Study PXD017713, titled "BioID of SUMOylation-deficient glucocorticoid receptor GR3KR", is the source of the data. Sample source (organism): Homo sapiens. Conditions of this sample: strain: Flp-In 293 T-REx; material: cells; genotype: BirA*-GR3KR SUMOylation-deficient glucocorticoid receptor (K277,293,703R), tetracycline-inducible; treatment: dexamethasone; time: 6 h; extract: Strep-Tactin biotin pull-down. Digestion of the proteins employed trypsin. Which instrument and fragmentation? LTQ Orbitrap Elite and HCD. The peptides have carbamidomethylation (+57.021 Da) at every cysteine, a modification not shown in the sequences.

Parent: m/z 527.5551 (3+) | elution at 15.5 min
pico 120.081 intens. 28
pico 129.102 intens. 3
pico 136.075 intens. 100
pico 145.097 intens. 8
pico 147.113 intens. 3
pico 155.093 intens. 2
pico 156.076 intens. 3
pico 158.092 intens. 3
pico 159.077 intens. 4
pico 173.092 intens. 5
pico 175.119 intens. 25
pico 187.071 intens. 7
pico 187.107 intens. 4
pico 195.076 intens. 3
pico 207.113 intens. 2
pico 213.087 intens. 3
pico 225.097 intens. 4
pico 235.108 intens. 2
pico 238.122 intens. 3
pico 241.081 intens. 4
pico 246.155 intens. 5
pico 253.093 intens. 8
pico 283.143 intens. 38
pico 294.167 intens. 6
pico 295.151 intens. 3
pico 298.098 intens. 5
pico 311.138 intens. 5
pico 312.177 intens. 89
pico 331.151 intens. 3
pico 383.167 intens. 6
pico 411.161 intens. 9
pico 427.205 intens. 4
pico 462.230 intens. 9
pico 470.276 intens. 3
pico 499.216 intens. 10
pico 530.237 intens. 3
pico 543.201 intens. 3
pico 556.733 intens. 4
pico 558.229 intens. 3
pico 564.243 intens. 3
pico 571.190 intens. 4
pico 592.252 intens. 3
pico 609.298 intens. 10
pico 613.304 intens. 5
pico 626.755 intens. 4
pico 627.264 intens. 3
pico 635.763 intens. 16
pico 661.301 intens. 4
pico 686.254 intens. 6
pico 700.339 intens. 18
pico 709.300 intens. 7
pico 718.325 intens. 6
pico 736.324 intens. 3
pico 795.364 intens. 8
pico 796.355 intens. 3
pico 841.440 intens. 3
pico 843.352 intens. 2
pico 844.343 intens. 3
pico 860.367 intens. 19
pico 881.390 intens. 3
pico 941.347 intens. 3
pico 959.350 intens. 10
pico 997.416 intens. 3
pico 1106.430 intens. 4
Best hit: YFSADHCSSVDHR
How sure: near certain
PTMs: only the fixed ones
Elemental formula: C66H93N21O23S
Calculated mass: 1579.6474 Da
Mass error: -2.5 ppm
Bonds covered: 11 of 12
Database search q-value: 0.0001
From protein: Zinc finger protein 318 (ZNF318, Q5VUA4)
Position in protein: 639-651
Residues the ladder does not order: S9-V10
Labelled peaks:
ion	m/z
y(1)+	175.12
y(2)+	312.18
y(3)+	427.21
y(5)+	613.30
y(6)+	700.34
y(7)+	860.37
y(8)+	997.42
y(8)++	499.22
y(9)++	556.73
y(10)++	592.25
y(11)++	635.76
y(12)++	709.30
b(2)+	311.14
y(1)-NH3+	158.09
y(2)-H2O+	294.17
y(2)-NH3+	295.15
y(7)-NH3+	843.35
y(11)-H2O++	626.76
a(2)+	283.14
int(SA)	159.08
int(AD)	187.07
int(SV)	187.11
int(FS-CO)	207.11
int(DH-CO)	225.10
int(FS)	235.11
int(DH)	253.09
int(HC)	298.10
int(SADH)	411.16
imm F	120.08
imm Y	136.08